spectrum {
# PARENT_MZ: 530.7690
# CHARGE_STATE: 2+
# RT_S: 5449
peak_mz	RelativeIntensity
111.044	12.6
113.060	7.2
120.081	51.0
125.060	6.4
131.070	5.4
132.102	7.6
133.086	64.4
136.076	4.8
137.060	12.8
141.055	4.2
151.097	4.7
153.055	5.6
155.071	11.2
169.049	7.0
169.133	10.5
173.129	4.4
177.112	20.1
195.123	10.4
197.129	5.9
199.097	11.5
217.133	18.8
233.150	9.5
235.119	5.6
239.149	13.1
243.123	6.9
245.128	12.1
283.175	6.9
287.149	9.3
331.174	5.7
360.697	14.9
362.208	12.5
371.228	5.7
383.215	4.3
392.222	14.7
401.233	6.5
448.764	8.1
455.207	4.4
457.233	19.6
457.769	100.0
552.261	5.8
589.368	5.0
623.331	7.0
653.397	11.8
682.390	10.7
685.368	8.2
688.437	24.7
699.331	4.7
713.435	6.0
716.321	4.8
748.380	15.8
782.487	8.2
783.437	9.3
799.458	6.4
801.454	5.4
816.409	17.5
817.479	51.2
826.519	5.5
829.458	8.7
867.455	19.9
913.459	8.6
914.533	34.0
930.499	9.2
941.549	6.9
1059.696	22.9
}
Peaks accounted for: 362.208 -> y(3), 685.368 -> y(6), 816.409 -> y(7), 913.459 -> y(8), 457.233 -> y(8)(2+), 245.128 -> b(2), 699.331 -> b(6), 217.133 -> a(2), 120.081 -> immonium F
Sequences that fit: {"FPMVSHPVF": 0.99}
Modified residues: none
Bond coverage: 4 of 8
Species: Homo sapiens
Observed mass: 1059.523 Da

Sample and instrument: Material from Homo sapiens was analysed. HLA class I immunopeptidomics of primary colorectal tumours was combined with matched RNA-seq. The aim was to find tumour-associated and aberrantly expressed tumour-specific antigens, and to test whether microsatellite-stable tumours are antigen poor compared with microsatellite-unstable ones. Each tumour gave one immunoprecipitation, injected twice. Conditions of this sample: material: primary tumor tissue (rectum); clinical group: rectum adenocarcinoma; extract: HLA class I peptides (W6/32 immunoprecipitation). Which protease was used? None; the peptides were measured undigested. Mass spectrometer: Orbitrap Ascend.